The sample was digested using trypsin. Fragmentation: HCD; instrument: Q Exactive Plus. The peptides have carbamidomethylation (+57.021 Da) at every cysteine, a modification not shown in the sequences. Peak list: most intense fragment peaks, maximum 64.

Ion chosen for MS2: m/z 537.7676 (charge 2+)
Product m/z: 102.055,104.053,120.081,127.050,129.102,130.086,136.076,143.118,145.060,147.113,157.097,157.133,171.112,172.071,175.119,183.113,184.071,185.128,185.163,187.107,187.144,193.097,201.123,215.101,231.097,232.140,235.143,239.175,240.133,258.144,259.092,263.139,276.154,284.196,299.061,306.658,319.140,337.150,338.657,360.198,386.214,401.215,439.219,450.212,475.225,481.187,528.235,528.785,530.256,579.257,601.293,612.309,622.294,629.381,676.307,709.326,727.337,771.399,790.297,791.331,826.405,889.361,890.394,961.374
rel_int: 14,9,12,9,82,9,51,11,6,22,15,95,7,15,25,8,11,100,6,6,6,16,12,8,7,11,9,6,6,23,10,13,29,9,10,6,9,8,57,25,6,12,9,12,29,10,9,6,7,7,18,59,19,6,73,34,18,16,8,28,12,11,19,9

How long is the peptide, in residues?
It contains 10 residues.

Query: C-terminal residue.
R = arginine.

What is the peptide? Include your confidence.
1) ALVDPEGAM[+15.9949]R [0.99]

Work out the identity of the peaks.
185.128 b2
157.133 a2
676.307 y6
612.309 y6-CH4SO
338.657 y6 2+
791.331 y7
175.119 y1
890.394 y8
727.337 y7-CH4SO
102.055 imm(E)
826.405 y8-CH4SO
450.212 y4
104.053 imm(M)
284.196 b3
579.257 y5
386.214 y4-CH4SO
306.658 y6-CH4SO 2+

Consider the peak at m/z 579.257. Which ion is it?
The peak at m/z 579.257 belongs to y5, i.e. the last 5 residues (EGAMR), charge 1+.

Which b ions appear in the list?
b2 and b3.